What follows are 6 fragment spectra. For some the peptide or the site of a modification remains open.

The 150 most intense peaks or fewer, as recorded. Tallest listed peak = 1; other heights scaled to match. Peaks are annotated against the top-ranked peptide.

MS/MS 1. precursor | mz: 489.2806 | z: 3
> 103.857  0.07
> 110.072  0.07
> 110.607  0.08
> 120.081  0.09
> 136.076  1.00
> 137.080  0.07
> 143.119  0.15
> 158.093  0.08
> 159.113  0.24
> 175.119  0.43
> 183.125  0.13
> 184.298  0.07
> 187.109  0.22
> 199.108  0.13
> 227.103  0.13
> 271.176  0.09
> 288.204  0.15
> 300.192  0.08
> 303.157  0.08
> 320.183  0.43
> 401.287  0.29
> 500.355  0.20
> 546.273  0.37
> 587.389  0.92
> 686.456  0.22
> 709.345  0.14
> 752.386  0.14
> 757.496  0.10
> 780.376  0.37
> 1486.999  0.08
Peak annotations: none
Call: unknown

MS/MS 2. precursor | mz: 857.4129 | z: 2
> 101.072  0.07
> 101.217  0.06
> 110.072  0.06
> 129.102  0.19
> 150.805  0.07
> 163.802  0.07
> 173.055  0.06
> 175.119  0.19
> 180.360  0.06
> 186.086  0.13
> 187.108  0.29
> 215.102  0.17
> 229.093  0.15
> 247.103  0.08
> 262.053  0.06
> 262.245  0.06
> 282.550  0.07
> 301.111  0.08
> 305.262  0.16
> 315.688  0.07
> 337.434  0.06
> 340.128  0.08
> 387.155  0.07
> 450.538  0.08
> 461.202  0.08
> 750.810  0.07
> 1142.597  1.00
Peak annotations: y(1) +R at 175.119, y(11) at 1142.597, b(2) +DV at 215.102, b(4) +GD at 387.155, a(2) at 187.108, int(GD) at 173.055, int(GQ) at 186.086, Q immonium at 101.072
Call: DVGDGQPGGTGAEWIVR
Probability correct: 90%
Mods: none | Calculated mass: 1712.8118 Da | Share of listed intensity explained: 55% | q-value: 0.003

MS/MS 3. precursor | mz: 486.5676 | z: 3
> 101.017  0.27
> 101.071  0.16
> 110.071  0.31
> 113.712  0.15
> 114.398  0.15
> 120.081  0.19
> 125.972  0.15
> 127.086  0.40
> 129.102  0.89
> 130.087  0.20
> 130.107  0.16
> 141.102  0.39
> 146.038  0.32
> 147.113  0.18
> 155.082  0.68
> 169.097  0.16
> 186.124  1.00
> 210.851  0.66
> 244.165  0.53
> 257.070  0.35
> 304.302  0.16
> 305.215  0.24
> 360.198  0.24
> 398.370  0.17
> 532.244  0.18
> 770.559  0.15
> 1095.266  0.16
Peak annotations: none
Call: not identified

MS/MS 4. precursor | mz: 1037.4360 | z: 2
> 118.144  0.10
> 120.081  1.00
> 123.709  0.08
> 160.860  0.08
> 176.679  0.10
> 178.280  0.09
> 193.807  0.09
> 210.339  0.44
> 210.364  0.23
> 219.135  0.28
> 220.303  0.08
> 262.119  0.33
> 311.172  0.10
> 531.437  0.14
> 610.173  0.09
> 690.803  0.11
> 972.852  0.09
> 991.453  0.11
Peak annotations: y(2) +TV at 219.135, b(2) +FN at 262.119, int(PNV) at 311.172, F immonium at 120.081
Call: FNNPNVKDEC[Carbamidomethyl]GC[Carbamidomethyl]GESFTV
Probability correct: 60%

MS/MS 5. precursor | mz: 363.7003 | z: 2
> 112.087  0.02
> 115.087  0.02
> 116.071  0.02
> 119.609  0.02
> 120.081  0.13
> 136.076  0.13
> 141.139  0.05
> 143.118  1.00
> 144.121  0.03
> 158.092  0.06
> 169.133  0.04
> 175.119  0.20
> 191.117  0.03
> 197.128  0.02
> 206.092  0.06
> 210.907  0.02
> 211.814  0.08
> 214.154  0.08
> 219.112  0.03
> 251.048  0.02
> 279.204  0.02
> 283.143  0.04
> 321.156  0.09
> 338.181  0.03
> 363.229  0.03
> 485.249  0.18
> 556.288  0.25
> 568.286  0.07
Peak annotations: none
Call: no peptide assigned

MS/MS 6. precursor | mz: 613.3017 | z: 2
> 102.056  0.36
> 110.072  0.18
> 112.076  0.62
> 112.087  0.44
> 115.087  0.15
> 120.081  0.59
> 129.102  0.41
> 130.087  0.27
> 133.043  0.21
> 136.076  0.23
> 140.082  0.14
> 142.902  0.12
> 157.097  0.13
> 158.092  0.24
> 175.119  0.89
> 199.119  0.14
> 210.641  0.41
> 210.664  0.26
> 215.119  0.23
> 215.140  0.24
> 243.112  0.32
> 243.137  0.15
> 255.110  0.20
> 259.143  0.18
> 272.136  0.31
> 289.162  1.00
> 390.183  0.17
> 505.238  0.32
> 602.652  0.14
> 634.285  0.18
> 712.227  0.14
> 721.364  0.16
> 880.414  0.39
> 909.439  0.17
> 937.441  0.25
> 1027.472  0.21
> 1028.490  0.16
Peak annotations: none
Call: no peptide assigned

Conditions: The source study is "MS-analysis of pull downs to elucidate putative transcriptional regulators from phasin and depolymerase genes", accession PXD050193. Organism: Cupriavidus necator H16. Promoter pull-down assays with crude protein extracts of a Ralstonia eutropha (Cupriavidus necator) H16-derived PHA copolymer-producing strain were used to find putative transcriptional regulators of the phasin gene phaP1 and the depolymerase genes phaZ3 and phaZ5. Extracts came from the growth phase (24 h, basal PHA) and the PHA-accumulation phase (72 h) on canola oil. The enzyme used for digestion was trypsin. MS/MS acquired on Q Exactive HF. Note that fragments of known charge are reported as if singly charged.